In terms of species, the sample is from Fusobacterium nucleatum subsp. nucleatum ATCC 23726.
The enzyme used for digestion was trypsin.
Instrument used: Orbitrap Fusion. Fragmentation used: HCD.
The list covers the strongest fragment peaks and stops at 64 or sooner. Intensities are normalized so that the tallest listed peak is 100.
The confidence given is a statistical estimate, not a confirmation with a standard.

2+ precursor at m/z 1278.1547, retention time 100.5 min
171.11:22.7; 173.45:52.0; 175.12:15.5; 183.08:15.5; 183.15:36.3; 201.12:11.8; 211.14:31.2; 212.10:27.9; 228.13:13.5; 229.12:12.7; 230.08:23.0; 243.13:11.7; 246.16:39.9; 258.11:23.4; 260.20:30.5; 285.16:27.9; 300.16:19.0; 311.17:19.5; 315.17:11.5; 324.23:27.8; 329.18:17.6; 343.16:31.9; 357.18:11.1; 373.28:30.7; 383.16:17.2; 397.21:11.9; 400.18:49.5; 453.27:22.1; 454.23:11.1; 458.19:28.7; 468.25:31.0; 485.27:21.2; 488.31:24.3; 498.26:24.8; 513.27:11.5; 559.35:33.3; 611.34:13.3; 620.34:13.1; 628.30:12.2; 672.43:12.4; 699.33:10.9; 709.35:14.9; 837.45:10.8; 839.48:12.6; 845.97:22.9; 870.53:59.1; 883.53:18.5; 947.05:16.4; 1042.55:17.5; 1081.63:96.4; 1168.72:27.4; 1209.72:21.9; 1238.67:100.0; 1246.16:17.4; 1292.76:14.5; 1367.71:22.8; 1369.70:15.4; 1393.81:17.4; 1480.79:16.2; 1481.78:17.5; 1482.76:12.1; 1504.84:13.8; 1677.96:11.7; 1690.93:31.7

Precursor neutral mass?
By the relation M = (m/z − 1.00728) × 2, M is 2554.295 Da.

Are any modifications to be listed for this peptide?
The answer is yes: oxidation on M13.

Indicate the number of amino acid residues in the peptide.
It contains 24 residues.

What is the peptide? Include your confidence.
GLNDLDADGVQTM(ox)KPNPTLADLLK (confidence 0.99)

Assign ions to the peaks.
1081.63  y10
870.53  y8
400.18  b4
559.35  y5
343.16  int. LND
373.28  y3
260.20  y2
458.19  int. NDLD
285.16  b3
498.26  int. PTLAD
488.31  y4
171.11  b2
1209.72  y11
485.27  a5
311.17  int. VQT-H2O
300.16  int. LDA
329.18  int. VQT
1393.81  y13-CH4SO
1246.16  parent-CH4SO++
383.16  b4-NH3
1292.76  y12-CH4SO
611.34  int. PTLADL
672.43  y6
628.30  b6
1677.96  y16-CH4SO
513.27  b5
699.33  b7

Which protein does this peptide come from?
Fructose-bisphosphate aldolase class 1 (fda, Q8RGH3), residues 105 to 128.